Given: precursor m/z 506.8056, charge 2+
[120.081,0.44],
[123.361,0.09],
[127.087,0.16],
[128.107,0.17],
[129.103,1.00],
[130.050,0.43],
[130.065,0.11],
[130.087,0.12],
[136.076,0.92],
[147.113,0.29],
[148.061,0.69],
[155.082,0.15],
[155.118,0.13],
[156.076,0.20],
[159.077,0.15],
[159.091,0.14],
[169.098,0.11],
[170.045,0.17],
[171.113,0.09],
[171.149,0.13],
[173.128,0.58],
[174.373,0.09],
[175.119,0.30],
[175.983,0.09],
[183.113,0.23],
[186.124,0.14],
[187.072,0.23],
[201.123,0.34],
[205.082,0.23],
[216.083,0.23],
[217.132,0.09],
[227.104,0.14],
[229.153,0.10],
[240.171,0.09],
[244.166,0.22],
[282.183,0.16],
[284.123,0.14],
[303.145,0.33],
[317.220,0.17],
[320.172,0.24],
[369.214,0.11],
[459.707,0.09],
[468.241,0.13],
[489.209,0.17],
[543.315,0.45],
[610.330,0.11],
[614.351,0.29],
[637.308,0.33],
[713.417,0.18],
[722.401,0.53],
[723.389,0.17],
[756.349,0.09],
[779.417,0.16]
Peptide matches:
#1 VTVVAPEGLK	99%
Mods: none
Molecular formula: C46H81N11O14
Precursor mass error: +0.2 ppm
Matched intensity: 31%
Bond coverage: 6 of 9
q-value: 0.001
Neutral mass: 1011.597 Da
Order not shown by the fragments: V1-T2, P6-E7, G8-L9
Interpreted peaks:
[120.081,0.44] = none,
[123.361,0.09] = none,
[127.087,0.16] = none,
[128.107,0.17] = none,
[129.103,1.00] = y1-18,
[130.050,0.43] = none,
[130.065,0.11] = none,
[130.087,0.12] = y1-17,
[136.076,0.92] = none,
[147.113,0.29] = y1,
[148.061,0.69] = none,
[155.082,0.15] = none,
[155.118,0.13] = none,
[156.076,0.20] = none,
[159.077,0.15] = none,
[159.091,0.14] = none,
[169.098,0.11] = none,
[170.045,0.17] = none,
[171.113,0.09] = none,
[171.149,0.13] = none,
[173.128,0.58] = a2,
[174.373,0.09] = none,
[175.119,0.30] = none,
[175.983,0.09] = none,
[183.113,0.23] = b2-18,
[186.124,0.14] = none,
[187.072,0.23] = none,
[201.123,0.34] = b2,
[205.082,0.23] = none,
[216.083,0.23] = none,
[217.132,0.09] = none,
[227.104,0.14] = none,
[229.153,0.10] = none,
[240.171,0.09] = none,
[244.166,0.22] = none,
[282.183,0.16] = b3-18,
[284.123,0.14] = internal PEG,
[303.145,0.33] = none,
[317.220,0.17] = y3,
[320.172,0.24] = none,
[369.214,0.11] = none,
[459.707,0.09] = none,
[468.241,0.13] = none,
[489.209,0.17] = none,
[543.315,0.45] = y5,
[610.330,0.11] = none,
[614.351,0.29] = y6,
[637.308,0.33] = none,
[713.417,0.18] = y7,
[722.401,0.53] = none,
[723.389,0.17] = none,
[756.349,0.09] = none,
[779.417,0.16] = none

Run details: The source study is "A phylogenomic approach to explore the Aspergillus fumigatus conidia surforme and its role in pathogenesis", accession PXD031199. Conditions of this sample: material: conidial surface peptides (trypsin shaving); medium: potato dextrose agar. enzyme=trypsin. Instrument for these spectra: Q Exactive HF.